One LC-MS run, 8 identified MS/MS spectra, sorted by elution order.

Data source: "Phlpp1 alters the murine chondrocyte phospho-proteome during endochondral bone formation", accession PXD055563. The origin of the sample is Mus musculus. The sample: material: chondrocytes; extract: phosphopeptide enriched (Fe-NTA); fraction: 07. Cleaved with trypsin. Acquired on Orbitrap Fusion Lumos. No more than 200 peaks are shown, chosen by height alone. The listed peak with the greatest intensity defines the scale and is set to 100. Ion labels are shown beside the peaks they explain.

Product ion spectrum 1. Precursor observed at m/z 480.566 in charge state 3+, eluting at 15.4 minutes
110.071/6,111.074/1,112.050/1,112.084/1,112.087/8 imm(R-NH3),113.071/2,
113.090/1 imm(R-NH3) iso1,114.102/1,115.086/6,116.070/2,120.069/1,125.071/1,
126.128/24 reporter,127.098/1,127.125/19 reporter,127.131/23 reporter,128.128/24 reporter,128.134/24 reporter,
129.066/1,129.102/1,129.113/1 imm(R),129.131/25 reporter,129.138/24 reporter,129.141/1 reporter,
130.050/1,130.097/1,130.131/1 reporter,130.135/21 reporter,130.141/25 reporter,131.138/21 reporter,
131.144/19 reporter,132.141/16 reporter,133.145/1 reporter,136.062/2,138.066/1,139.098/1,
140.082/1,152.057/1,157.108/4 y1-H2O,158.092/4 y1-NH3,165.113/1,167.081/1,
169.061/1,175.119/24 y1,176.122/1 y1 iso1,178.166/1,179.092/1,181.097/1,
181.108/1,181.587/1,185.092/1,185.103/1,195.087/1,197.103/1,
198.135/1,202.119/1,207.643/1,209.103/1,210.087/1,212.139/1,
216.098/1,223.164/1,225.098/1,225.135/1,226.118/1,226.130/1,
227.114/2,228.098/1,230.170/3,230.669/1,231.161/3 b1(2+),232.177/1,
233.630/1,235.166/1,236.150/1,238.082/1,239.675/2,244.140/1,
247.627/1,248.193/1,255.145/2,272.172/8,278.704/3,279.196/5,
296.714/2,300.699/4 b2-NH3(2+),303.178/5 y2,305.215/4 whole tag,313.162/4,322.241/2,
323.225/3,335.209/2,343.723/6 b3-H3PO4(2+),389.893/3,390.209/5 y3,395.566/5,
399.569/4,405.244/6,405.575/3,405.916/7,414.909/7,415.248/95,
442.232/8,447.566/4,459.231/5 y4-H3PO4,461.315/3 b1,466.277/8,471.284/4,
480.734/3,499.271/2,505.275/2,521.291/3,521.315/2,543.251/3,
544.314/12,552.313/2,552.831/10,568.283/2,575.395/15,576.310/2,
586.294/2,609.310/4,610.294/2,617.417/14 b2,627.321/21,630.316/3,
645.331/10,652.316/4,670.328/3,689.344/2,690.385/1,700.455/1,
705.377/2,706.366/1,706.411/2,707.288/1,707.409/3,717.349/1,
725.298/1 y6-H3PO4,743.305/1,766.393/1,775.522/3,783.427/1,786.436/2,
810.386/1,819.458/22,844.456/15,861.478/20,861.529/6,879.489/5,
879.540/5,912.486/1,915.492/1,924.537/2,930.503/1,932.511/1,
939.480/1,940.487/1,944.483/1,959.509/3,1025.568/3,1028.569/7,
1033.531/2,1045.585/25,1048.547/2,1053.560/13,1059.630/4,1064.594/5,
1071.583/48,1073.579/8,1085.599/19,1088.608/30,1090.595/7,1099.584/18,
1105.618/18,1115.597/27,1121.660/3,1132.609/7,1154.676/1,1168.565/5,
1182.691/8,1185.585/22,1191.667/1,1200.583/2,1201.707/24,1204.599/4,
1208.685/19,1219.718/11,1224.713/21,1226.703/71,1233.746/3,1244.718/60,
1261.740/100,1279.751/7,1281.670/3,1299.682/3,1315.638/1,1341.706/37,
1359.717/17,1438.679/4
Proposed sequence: (+304.21)-RRS(+79.97)VS(+79.97)SQR - fairly confident / (+304.21)-RRS(+79.97)VSS(+79.97)QR - doubtful
These differ only in where the modification sits.
Chemical formula: C45[13C]7H97N19[15N]2O22P2 | Calculated monoisotopic mass: 1438.6768 Da | Explained intensity: 24%

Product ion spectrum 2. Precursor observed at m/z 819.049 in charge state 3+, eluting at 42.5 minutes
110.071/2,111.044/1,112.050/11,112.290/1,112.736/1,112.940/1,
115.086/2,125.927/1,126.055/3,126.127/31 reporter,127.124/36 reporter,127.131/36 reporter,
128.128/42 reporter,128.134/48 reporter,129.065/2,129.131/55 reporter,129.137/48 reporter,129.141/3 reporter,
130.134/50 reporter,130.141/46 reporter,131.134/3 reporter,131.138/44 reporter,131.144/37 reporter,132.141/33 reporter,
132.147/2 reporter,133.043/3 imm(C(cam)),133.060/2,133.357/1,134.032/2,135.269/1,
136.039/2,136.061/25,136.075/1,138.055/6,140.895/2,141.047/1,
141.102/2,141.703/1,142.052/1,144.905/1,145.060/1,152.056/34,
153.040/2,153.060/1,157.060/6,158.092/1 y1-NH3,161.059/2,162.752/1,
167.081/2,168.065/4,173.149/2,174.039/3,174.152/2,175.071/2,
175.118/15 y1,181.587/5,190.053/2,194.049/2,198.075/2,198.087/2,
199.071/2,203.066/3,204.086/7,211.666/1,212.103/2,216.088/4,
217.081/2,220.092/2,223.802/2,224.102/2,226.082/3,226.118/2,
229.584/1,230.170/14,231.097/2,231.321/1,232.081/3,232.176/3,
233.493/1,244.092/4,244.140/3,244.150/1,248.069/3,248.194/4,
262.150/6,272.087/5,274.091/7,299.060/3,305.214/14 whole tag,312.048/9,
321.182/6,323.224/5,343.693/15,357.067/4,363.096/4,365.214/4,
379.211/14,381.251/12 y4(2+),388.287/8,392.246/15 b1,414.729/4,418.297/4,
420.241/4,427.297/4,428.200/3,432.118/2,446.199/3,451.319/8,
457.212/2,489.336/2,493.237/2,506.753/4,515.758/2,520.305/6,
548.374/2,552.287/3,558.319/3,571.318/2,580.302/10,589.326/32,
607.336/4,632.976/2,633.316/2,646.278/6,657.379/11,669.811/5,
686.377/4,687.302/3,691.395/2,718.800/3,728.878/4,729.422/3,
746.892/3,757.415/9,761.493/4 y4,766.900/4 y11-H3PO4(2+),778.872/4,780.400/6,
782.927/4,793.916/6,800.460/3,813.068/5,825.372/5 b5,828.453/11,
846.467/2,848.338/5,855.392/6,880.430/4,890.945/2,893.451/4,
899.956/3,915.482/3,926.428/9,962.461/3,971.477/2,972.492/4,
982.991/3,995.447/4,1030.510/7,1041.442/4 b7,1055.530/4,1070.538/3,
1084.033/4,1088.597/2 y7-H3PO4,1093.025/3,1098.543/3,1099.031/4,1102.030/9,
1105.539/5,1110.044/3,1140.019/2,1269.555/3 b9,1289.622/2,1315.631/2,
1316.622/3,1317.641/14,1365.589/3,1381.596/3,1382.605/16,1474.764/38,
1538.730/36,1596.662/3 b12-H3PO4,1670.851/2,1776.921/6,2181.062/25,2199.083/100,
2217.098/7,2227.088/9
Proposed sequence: (+304.21)-STC(+57.02)GDSEVEEES(+79.97)PGK(+304.21)R - fairly confident
Chemical formula: C84[13C]14H162N23[15N]4O41PS | Calculated monoisotopic mass: 2454.1231 Da | Explained intensity: 40%

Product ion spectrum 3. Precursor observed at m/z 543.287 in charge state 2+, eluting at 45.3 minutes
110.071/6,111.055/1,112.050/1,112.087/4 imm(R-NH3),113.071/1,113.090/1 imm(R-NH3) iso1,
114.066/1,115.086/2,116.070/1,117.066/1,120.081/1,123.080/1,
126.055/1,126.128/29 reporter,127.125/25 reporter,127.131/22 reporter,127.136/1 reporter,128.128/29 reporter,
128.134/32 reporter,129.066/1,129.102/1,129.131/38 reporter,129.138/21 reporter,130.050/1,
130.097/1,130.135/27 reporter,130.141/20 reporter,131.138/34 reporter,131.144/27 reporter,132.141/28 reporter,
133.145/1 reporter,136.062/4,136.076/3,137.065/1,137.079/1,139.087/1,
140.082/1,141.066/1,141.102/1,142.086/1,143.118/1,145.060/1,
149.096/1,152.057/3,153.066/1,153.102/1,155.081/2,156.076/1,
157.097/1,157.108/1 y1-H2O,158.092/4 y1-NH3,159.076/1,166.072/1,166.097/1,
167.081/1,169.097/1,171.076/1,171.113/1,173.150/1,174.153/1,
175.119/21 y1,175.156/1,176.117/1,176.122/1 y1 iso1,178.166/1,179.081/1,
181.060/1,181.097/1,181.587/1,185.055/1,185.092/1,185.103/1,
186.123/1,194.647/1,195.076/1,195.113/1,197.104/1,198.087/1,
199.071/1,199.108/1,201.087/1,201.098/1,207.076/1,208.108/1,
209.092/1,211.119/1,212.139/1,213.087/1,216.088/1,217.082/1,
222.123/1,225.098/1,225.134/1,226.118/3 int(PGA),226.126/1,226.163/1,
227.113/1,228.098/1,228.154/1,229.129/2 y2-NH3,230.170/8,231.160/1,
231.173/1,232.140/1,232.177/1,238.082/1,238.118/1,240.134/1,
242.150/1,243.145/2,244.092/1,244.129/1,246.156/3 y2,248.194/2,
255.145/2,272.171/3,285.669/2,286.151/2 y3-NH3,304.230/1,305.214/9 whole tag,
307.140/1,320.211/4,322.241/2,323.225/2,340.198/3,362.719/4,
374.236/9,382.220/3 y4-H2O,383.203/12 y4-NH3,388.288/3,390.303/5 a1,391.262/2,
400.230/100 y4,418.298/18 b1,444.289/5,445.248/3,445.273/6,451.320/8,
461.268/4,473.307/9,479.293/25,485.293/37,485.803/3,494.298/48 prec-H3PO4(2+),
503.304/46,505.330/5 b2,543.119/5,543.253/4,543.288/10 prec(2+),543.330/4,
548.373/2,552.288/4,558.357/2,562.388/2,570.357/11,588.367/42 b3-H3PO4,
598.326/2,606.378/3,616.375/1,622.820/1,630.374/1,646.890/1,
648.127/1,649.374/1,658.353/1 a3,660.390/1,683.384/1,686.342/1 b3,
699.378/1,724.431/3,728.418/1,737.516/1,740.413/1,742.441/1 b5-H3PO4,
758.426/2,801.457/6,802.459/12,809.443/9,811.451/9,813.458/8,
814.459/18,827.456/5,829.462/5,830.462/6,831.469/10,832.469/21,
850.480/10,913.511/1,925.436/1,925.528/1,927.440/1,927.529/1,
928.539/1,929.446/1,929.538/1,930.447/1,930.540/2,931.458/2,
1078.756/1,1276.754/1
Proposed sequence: (+304.21)-LST(+79.97)PGAR - confident
Chemical formula: C37[13C]7H78N11[15N]2O16P | Calculated monoisotopic mass: 1084.5603 Da | Explained intensity: 59%

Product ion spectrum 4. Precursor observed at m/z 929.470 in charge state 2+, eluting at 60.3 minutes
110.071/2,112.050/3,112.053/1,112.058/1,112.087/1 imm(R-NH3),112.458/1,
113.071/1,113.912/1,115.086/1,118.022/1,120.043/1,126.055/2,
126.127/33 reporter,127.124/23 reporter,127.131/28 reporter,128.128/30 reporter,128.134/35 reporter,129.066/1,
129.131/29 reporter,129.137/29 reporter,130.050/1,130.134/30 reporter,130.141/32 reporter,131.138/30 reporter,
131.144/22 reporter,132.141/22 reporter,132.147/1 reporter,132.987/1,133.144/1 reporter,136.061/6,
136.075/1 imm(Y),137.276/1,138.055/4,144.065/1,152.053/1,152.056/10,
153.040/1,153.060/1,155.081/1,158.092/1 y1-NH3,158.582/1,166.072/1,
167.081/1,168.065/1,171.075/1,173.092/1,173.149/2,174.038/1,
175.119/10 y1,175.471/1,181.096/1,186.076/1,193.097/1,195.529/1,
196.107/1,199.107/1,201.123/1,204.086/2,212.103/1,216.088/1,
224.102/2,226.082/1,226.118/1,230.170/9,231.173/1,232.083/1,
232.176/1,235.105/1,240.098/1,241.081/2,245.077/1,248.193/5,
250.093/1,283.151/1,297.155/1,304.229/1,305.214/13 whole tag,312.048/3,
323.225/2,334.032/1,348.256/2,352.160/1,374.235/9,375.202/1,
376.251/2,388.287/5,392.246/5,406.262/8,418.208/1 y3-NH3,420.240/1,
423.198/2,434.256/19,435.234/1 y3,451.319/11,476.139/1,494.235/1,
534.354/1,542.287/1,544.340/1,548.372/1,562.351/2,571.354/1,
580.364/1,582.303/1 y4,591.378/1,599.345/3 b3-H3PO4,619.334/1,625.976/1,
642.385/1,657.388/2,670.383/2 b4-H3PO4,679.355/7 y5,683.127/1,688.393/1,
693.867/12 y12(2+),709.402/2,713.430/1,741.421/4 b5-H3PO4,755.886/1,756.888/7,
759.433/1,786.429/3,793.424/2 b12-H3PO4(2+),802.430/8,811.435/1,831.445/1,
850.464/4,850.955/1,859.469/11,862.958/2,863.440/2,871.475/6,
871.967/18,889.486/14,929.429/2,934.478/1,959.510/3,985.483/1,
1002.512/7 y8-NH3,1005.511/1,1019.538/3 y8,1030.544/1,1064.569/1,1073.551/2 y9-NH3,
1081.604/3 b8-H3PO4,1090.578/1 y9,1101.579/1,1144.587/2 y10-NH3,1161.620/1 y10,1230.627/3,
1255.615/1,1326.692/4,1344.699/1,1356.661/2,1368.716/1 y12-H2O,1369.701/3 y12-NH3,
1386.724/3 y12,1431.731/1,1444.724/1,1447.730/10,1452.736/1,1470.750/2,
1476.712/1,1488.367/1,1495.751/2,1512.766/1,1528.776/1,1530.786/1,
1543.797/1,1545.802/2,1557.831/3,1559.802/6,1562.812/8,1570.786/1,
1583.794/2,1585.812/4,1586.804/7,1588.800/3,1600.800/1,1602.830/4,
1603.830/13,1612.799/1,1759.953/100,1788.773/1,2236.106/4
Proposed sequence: (+304.21)-S(+79.97)PQAAPSRPFPYR - fairly confident
Chemical formula: C75[13C]7H126N21[15N]2O24P | Calculated monoisotopic mass: 1856.9259 Da | Explained intensity: 48%

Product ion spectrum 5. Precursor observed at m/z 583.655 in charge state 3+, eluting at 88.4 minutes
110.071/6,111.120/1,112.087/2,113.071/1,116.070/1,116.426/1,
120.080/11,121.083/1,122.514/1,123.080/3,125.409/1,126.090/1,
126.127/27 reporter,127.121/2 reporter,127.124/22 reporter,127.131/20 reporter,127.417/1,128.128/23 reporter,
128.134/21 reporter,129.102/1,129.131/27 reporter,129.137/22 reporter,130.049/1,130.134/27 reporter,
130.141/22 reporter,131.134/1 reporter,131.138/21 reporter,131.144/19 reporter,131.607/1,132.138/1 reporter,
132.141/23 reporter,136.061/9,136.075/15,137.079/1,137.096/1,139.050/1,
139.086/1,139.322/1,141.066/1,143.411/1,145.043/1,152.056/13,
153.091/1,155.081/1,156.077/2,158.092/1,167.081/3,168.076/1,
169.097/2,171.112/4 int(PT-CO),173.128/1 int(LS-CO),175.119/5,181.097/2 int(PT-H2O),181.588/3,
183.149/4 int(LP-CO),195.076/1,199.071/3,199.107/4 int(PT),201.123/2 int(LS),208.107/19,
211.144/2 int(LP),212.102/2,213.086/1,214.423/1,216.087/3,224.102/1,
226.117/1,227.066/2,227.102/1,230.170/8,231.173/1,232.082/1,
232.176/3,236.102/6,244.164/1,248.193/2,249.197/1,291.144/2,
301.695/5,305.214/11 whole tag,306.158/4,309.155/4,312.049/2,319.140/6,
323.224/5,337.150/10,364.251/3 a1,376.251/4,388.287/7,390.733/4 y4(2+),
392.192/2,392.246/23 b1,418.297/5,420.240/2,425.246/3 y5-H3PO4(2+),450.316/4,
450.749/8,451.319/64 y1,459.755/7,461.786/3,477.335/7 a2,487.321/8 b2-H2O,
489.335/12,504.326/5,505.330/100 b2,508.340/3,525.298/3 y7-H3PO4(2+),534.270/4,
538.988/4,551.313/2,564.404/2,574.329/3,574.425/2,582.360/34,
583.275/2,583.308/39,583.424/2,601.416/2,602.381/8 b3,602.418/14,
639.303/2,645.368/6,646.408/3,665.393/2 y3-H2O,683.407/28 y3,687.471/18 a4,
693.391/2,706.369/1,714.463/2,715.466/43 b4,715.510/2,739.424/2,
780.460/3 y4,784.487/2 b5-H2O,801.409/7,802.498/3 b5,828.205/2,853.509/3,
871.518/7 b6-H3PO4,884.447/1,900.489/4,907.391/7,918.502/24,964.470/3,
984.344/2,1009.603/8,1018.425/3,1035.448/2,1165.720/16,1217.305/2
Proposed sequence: (+304.21)-SLPLSS(+79.97)PTMK(+304.21) - confident
Chemical formula: C62[13C]14H132N13[15N]4O24PS | Calculated monoisotopic mass: 1747.9441 Da | Explained intensity: 58%

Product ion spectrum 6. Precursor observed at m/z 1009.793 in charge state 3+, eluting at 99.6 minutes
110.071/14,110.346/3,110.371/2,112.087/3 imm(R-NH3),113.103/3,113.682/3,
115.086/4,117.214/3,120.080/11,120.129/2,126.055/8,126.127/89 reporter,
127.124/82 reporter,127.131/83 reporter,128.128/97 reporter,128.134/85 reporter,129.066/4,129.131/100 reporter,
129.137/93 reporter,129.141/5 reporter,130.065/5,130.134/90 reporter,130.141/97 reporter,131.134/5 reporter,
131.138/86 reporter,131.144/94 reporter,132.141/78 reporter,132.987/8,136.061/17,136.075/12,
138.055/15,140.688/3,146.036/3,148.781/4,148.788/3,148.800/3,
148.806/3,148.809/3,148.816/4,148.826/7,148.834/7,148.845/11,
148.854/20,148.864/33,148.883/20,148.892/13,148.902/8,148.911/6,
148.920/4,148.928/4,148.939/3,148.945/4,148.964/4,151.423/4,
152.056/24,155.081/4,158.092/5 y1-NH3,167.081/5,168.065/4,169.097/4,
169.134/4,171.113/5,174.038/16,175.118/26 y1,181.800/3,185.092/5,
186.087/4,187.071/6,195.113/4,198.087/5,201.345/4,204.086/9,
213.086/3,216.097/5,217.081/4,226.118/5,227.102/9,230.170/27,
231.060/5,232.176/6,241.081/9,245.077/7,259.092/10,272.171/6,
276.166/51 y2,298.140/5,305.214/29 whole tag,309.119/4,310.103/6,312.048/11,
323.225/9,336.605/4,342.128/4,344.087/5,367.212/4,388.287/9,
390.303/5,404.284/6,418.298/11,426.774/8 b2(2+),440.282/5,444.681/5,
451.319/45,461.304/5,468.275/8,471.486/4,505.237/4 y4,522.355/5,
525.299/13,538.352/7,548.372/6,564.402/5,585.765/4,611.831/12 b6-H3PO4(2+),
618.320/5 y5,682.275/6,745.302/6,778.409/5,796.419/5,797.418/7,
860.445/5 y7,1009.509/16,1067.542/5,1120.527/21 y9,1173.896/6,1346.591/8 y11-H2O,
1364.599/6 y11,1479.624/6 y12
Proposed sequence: (+304.21)-K(+304.21)DEGS(+79.97)DIDDEDMEELLNDTR - confident
Chemical formula: C108[13C]14H198N27[15N]4O53PS | Calculated monoisotopic mass: 3026.3561 Da | Explained intensity: 63%

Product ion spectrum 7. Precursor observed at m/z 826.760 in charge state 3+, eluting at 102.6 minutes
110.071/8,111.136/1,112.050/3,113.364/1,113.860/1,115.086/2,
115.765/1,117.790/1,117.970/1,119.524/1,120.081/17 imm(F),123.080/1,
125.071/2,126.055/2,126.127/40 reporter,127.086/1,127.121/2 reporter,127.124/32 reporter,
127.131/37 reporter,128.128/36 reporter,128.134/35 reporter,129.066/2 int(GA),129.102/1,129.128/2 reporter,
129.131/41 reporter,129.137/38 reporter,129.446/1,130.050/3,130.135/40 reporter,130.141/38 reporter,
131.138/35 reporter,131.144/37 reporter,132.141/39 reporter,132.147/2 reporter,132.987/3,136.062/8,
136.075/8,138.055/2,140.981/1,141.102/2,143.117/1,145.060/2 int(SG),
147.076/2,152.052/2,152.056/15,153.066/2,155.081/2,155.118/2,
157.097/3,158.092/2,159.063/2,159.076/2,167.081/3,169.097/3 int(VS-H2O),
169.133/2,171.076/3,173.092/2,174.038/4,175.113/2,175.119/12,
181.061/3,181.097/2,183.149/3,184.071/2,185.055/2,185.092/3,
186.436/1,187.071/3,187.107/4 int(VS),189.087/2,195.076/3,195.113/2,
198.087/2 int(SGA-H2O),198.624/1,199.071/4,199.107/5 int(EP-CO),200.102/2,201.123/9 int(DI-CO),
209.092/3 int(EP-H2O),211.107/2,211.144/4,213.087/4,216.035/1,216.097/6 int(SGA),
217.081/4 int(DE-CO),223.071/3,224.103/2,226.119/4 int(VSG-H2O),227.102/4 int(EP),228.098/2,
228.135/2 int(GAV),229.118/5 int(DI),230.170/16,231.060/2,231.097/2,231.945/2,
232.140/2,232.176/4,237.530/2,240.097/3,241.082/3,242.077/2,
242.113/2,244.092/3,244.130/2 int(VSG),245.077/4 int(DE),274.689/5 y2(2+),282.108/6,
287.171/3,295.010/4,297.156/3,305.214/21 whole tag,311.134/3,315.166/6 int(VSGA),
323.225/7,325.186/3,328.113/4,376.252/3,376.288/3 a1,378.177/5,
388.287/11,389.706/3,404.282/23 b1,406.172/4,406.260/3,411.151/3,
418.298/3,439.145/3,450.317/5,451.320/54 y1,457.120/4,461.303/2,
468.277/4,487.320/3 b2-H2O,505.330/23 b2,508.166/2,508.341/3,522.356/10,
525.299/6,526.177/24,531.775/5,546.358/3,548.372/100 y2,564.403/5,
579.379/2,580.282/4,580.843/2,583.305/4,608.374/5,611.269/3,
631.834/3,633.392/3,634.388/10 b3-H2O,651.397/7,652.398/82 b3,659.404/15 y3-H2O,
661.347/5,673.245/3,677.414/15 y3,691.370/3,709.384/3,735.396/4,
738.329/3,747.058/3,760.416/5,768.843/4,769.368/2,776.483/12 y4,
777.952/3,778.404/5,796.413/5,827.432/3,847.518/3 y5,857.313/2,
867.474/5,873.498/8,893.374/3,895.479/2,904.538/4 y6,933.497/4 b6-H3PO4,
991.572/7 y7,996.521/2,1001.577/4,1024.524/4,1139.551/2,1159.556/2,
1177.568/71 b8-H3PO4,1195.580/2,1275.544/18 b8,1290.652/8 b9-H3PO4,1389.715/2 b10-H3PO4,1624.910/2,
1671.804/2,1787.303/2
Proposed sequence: (+304.21)-VTFPS(+79.97)DEDIVSGAVEPK(+304.21) - confident
Chemical formula: C95[13C]14H175N20[15N]4O38P | Calculated monoisotopic mass: 2477.2588 Da | Explained intensity: 68%

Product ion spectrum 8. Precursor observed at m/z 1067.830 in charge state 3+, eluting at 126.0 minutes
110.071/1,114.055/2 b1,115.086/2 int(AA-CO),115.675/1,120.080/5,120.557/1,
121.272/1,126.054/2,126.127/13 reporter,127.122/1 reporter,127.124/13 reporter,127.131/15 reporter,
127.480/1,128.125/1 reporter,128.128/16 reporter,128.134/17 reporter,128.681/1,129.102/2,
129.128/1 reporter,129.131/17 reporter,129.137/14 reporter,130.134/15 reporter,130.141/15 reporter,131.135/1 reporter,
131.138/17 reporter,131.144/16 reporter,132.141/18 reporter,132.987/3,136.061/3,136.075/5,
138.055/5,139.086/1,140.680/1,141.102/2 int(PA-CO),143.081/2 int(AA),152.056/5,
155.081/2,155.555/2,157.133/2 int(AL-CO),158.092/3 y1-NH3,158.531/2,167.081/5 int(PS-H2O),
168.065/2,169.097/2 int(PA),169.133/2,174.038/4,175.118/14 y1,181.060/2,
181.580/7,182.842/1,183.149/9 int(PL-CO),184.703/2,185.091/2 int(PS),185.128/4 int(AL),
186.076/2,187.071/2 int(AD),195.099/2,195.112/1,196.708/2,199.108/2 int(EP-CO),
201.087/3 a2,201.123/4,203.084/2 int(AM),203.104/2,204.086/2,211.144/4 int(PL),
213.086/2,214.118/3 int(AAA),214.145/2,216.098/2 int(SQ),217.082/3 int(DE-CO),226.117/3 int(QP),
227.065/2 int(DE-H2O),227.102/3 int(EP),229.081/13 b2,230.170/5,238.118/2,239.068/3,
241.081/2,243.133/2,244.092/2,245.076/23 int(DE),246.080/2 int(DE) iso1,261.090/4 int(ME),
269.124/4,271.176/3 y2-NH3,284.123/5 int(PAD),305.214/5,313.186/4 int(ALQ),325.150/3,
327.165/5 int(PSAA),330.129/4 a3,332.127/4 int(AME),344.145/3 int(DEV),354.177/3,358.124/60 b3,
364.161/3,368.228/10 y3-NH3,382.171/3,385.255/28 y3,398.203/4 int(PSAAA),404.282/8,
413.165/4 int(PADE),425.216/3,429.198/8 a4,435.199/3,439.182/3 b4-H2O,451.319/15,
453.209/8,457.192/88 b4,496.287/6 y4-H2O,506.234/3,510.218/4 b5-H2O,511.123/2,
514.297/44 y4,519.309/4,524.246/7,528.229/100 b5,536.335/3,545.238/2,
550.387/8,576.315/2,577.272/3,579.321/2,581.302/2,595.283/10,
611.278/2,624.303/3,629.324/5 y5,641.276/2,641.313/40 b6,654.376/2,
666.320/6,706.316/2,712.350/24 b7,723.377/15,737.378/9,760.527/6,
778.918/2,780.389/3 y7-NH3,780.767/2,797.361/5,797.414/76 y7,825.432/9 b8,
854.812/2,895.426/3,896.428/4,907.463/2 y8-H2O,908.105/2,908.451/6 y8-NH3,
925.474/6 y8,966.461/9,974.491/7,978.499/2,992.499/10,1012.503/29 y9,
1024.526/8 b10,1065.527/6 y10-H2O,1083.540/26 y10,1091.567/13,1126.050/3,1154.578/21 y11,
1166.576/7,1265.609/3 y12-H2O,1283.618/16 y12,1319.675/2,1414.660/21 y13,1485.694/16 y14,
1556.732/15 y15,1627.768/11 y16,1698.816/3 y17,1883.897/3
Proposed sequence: (+42.01)-ADEVALALQAAGS(+79.97)PSAAAAMEAASQPADEPLR - fairly confident / (+42.01)-ADEVALALQAAGSPS(+79.97)AAAAMEAASQPADEPLR - doubtful
These differ only in where the modification sits.
Chemical formula: C131H214N37O52PS | Calculated monoisotopic mass: 3200.4697 Da | Explained intensity: 76%